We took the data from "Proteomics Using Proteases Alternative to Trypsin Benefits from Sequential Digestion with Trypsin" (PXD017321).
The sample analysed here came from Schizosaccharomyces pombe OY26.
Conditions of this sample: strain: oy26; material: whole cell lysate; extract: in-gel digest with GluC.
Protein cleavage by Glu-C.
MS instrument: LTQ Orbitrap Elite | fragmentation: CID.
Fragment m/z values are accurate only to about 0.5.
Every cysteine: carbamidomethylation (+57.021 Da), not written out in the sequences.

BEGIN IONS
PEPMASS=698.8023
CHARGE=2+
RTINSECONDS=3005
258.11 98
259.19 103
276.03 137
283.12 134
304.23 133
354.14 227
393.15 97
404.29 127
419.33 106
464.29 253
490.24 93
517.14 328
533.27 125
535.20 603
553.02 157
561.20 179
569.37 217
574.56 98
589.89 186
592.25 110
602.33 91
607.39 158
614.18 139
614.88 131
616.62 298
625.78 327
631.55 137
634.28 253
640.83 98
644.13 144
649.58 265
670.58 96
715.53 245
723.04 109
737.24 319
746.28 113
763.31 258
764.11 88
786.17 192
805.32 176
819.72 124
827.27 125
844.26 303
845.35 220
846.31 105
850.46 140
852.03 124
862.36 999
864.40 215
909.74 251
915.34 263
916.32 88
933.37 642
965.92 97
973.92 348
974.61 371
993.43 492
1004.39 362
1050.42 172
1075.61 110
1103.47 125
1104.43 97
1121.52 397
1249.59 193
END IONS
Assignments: 276.03 y2 +QE | 404.29 y4 +GA | 533.27 y5 +E | 634.28 y6 +T | 805.32 y8 +GN | 862.36 y9 +G | 933.37 y10 +A | 1004.39 y11 +A | 1075.61 y12 +A | 393.15 b4 | 464.29 b5 +A | 535.20 b6 +A | 592.25 b7 +G | 763.31 b9 +GN | 864.40 b10 +T | 993.43 b11 +E | 1050.42 b12 +G | 1121.52 b13 +A | 1249.59 b14 +Q | 258.11 y2-H2O | 304.23 b3-H2O | 746.28 b9-NH3 | 1103.47 b13-H2O | 764.11 b9 iso1
Top candidate: YSAAAAGGNTEGAQE (0.99)
Modifications: none
Theoretical neutral mass: 1395.5903 Da
Intensity explained: 46%
Bonds covered: 11 of 14
From protein: Checkpoint signal transducer rad24 (rad24, P42656)
Protein positions: 239-253
Order taken from the database: Y1-A3, G8-N9